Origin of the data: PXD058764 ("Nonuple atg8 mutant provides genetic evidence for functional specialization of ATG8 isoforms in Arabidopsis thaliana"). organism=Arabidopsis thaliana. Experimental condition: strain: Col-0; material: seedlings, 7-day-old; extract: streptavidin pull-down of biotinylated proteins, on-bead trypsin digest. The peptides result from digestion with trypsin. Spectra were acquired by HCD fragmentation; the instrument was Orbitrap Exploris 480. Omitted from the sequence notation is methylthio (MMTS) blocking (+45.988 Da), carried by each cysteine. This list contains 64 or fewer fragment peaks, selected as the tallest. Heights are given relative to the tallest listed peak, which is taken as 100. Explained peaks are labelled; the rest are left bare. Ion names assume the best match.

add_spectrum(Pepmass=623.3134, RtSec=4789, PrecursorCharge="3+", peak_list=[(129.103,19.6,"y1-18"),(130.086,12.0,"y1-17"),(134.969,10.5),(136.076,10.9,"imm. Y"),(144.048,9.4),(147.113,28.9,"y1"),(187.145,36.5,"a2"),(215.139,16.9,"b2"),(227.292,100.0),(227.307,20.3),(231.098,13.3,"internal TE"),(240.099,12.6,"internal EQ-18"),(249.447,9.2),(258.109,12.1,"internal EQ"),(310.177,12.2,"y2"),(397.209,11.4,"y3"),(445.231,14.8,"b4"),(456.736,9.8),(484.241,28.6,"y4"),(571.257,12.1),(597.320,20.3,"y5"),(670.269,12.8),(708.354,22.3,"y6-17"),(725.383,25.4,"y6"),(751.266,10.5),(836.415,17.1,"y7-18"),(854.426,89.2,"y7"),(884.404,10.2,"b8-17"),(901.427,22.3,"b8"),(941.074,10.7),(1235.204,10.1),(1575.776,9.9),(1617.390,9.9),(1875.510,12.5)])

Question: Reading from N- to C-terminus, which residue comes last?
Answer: K, that is, lysine.

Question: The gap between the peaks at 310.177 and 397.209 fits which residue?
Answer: The two peaks differ by 87.032; this matches serine (S), residue mass 87.032.

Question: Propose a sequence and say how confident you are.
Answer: LTTEIDNNIEQISSYK - 99%

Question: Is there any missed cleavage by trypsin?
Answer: No.

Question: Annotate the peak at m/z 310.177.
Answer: m/z 310.177 is assigned as y2, that is, the last 2 residues (YK), charge 1+.

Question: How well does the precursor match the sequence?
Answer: The deviation from the calculated m/z of 623.3143 is -1.5 ppm.